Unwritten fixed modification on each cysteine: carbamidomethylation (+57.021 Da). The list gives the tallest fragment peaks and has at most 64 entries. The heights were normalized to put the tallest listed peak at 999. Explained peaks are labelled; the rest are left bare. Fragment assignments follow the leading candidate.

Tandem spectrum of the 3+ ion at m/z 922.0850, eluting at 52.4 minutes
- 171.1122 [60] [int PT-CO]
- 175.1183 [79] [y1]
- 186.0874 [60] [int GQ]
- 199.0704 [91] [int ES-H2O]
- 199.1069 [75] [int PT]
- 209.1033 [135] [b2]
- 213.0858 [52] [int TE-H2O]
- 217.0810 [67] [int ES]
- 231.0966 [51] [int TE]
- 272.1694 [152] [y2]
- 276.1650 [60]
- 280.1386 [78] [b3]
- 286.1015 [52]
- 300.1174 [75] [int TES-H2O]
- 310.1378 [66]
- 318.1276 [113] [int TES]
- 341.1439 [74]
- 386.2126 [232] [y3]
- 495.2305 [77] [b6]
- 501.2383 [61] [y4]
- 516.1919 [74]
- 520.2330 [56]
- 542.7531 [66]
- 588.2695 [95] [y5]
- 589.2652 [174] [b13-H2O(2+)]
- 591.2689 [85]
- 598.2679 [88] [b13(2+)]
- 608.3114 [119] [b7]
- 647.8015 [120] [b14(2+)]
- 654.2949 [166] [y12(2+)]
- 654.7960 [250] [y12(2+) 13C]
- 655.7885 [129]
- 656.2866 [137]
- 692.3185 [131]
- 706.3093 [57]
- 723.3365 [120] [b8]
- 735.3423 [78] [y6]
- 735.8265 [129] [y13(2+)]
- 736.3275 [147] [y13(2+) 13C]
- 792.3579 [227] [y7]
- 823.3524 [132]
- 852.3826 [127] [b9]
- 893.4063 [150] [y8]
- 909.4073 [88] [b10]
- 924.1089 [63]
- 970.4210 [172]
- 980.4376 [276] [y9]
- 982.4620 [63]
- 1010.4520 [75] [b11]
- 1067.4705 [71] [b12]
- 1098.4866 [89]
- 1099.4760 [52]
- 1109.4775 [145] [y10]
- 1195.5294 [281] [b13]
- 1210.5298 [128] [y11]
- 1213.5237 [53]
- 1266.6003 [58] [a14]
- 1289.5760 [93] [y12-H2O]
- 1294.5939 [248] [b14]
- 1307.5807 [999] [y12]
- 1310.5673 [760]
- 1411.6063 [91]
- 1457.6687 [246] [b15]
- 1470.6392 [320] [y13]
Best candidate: AHASGALDEGTGQVYPTESTGFSDNPR (prob. 99%)
Mods: none
Elemental formula: C116H174N34O45
Calculated mass: 2763.2372 Da
Precursor mass error: -1.5 ppm
Explained intensity: 72%
Bonds covered: 23 of 26
Protein: Zinc finger protein GLI2 (GLI2, P10070)
Order not fixed by the main ion series: A1-H2, S4-A6

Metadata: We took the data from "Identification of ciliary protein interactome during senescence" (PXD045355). The sample analysed here came from Homo sapiens. The sample: strain: RPTEC/TERT1; material: renal proximal tubular epithelial cells; genotype: APEX2 only; extract: streptavidin enrichment of biotinylated proteins. Cleaved with trypsin. Which instrument? Q Exactive.